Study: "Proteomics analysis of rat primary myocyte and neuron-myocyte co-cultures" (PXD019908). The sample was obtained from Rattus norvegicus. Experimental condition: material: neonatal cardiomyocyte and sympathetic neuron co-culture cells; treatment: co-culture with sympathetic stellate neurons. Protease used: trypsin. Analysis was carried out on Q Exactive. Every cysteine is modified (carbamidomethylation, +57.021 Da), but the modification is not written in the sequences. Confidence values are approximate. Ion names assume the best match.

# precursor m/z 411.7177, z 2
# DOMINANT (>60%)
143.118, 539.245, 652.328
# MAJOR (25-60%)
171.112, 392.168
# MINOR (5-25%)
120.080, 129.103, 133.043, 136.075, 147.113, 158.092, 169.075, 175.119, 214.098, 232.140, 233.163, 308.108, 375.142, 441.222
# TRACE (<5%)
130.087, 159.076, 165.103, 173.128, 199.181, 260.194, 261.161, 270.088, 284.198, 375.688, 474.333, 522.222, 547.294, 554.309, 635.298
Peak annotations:
175.119: y1
232.140: y2
392.168: y3
539.245: y4
652.328: y5
171.112: b2
284.198: b3
158.092: y1-17
375.142: y3-17
522.222: y4-17
635.298: y5-17
143.118: a2
233.163: int(LF-28)
261.161: int(LF)
308.108: int(FC)
120.080: immonium F
133.043: immonium C(cam)
Putative IDs:
* GILFCGR [0.99]
PTMs: only the fixed ones
Formula: C36H59N11O9S
Monoisotopic mass: 821.4218 Da
Protein: Serpin B6 (Serpinb6a, A0ABK0LM84)
Residues: 433-439
Taxon: Rattus norvegicus
Observed mass: 821.421 Da
Order not shown by the fragments: G1-I2